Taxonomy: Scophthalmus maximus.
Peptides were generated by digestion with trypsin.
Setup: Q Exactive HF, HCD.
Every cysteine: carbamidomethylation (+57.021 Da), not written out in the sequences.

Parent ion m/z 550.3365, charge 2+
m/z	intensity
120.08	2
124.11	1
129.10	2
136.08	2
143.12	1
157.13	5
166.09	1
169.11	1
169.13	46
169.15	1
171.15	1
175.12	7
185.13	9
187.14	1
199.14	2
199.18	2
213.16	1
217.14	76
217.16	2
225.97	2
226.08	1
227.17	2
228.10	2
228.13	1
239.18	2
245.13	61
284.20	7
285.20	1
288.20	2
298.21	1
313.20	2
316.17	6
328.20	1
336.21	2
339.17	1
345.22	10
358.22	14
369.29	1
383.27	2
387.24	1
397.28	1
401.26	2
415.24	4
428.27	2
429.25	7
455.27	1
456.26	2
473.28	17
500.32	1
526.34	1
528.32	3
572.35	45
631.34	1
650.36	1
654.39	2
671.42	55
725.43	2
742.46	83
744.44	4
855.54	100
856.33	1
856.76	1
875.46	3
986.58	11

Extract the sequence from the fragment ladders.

The precursor at m/z 550.3365, charge 2+, has a neutral mass of 1098.658 Da.

The y-ion series, read from the C-terminus, with a start of 19.018 (water plus a proton):
y1 175.12: +156.10 = R
y2 288.20: +113.08 = L/I
y3 345.22: +57.02 = G
y4 473.28: +128.06 = Q
y5 572.35: +99.07 = V
y6 671.42: +99.07 = V
y7 742.46: +71.04 = A
y8 855.54: +113.08 = L/I
y9 986.58: +131.04 = M
Remainder from the last y ion to MH+: 113.09 = L/I

The b series is read from the N-terminus and starts from a proton (1.007):
b2 245.13: +244.12 = a gap (could be F + P, or L/I + M, in either order)
b3 358.22: +113.09 = L/I
b4 429.25: +71.03 = A
b5 528.32: +99.07 = V

Matched peptide: LMLAVVQGIR. Calculated mass: 1098.658 Da. Caveat: nothing in these steps tells L from I.

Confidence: 99%
Peak labels: [(157.13, "int LA-CO"), (171.15, "int VV-CO"), (175.12, "y1+"), (185.13, "int LA"), (199.14, "int VV"), (217.14, "a2+"), (228.13, "int VQ"), (245.13, "b2+"), (284.20, "int LAV"), (288.20, "y2+"), (316.17, "int MLA"), (328.20, "y3-NH3+"), (336.21, "y6++"), (345.22, "y3+"), (358.22, "b3+"), (383.27, "int LAVV"), (401.26, "a4+"), (415.24, "int MLAV"), (428.27, "y8++"), (429.25, "b4+"), (456.26, "y4-NH3+"), (473.28, "y4+"), (500.32, "a5+"), (528.32, "b5+"), (572.35, "y5+"), (654.39, "y6-NH3+"), (671.42, "y6+"), (725.43, "y7-NH3+"), (742.46, "y7+"), (855.54, "y8+"), (986.58, "y9+")]